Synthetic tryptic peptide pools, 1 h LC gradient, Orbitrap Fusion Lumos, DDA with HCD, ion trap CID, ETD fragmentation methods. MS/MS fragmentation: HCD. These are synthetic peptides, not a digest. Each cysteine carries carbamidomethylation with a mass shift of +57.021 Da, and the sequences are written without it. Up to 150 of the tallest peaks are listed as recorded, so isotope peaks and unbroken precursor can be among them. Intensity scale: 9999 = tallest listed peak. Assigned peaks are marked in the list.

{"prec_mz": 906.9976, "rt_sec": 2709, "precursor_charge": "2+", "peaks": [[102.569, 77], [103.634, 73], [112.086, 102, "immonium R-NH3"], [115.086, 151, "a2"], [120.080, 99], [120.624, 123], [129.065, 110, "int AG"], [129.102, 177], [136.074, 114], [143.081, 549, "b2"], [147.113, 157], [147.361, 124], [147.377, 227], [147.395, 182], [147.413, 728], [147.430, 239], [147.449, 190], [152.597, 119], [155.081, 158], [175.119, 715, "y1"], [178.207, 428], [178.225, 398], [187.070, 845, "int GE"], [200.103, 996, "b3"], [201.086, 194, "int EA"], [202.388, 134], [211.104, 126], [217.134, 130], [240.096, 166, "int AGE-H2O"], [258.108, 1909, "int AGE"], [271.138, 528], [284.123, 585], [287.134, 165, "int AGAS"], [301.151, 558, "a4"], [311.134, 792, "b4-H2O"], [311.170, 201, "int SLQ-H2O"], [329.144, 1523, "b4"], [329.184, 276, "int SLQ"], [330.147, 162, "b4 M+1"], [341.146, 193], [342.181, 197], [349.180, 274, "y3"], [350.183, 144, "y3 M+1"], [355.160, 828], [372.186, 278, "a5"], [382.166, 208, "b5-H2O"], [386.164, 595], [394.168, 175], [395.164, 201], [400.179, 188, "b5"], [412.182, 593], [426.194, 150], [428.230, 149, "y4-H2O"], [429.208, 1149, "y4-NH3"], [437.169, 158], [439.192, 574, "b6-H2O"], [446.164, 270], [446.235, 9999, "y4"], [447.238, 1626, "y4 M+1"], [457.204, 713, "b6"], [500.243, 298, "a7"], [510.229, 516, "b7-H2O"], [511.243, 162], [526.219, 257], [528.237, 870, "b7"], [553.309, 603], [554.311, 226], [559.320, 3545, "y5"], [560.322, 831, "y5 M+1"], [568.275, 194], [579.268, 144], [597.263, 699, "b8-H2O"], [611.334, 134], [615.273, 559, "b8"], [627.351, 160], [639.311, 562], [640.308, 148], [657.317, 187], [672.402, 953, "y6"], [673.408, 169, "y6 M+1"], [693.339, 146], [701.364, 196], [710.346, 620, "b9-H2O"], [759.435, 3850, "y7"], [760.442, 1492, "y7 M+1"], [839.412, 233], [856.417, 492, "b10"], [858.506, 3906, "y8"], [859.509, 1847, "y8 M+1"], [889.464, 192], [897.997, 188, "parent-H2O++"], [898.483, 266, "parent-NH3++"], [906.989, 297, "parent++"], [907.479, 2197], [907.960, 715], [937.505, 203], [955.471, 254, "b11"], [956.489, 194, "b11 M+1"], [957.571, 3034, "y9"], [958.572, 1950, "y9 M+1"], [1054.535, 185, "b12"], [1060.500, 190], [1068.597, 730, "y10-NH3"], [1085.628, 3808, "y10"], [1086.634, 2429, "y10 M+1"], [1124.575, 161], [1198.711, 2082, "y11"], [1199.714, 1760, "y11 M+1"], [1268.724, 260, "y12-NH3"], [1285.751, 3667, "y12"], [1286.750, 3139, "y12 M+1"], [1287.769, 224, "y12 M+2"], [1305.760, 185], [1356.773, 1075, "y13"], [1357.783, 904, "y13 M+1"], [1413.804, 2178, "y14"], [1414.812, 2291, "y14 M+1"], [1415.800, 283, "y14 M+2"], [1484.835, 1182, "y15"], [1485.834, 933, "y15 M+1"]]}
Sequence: AAGEAGASLQVVSLLPSSR - very strong
Elemental formula: C77H133N23O27
Theoretical neutral mass: 1811.9741 Da
Mass error: +3.6 ppm
Backbone bonds with an ion: 16 of 18